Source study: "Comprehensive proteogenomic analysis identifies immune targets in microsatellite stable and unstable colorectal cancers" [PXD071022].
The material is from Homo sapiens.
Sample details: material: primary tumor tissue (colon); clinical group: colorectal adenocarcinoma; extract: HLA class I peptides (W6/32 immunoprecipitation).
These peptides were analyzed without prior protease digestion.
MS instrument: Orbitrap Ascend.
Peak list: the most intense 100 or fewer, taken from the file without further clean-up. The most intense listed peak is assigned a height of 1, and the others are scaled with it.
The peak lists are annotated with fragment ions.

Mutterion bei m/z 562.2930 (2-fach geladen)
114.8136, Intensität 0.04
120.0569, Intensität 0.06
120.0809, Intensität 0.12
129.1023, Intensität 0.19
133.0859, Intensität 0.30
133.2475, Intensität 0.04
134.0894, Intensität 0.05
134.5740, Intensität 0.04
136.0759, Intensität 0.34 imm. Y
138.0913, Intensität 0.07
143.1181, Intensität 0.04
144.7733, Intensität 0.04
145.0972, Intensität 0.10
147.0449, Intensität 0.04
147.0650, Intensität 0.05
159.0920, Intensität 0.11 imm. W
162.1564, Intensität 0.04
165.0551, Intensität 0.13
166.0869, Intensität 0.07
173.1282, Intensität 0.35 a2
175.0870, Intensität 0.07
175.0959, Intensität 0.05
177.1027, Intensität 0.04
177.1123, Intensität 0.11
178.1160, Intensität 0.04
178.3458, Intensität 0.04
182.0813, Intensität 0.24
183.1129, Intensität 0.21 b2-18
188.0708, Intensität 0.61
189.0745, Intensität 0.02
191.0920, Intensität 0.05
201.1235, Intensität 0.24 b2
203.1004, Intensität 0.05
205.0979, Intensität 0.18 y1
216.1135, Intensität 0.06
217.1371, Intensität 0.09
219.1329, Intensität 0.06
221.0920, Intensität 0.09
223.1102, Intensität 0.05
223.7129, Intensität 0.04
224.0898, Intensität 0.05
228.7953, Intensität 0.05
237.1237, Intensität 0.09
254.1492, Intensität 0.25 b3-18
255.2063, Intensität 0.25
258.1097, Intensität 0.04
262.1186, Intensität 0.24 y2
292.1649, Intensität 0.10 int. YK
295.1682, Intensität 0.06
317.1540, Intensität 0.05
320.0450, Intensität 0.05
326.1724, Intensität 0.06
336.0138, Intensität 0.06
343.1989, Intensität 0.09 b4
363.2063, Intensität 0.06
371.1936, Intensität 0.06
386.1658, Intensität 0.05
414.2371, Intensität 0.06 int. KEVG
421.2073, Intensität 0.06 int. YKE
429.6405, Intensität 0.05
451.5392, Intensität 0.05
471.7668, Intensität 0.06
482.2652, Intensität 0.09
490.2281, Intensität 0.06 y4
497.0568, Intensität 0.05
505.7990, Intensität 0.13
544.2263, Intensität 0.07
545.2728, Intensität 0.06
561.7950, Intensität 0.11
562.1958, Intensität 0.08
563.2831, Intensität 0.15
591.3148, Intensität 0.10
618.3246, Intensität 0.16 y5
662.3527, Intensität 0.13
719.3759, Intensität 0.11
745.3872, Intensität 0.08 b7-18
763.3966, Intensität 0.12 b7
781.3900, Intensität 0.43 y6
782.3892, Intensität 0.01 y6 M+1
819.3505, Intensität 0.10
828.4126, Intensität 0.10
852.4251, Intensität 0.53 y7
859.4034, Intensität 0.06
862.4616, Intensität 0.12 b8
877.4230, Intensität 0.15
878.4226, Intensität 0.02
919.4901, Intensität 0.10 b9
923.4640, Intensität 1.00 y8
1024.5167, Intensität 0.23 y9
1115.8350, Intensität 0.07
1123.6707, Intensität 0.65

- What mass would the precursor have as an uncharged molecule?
  By the relation M = (m/z − 1.00728) × 2, M is 1122.571 Da.

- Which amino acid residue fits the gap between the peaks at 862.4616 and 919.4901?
  Peak-to-peak difference 57.0285; matches glycine (G), residue mass 57.0215.

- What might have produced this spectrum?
  VTAAYKEVGW [confident]

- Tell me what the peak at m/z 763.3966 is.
  You are looking at b7 at m/z 763.3966, which corresponds to the first 7 residues (VTAAYKE), charge 1+.